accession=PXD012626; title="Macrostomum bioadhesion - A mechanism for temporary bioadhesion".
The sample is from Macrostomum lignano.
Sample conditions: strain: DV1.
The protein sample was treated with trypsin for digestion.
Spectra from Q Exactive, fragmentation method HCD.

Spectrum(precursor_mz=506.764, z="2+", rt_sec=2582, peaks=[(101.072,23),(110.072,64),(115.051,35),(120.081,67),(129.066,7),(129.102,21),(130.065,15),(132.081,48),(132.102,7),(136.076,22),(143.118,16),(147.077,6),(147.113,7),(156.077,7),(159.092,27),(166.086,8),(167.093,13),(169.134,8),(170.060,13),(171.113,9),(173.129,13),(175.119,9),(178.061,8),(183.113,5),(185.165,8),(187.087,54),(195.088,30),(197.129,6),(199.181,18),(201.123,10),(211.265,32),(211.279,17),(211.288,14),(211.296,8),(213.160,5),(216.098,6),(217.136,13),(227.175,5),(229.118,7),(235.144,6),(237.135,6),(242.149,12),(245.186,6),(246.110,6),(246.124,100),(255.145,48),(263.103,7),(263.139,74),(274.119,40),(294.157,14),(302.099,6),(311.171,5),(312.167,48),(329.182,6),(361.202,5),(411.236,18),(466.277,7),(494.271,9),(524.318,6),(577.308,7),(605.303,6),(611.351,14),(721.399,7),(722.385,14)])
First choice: SWQSLVGHV [near certain]
Mods: none; Explained intensity: 38%; Backbone bonds with an ion: 6 of 8; Order not shown by the fragments: S1-W2, H8-V9
Labelled peaks:
101.072 → imm(Q)
110.072 → imm(H)
159.092 → imm(W)
237.135 → y2-H2O
246.124 → a2
255.145 → y2
274.119 → b2
294.157 → y3-H2O
311.171 → internal QSL-H2O
312.167 → y3
329.182 → internal QSL
361.202 → y7-H2O^2
411.236 → y4
524.318 → y5
611.351 → y6
721.399 → y7-H2O
722.385 → y7-NH3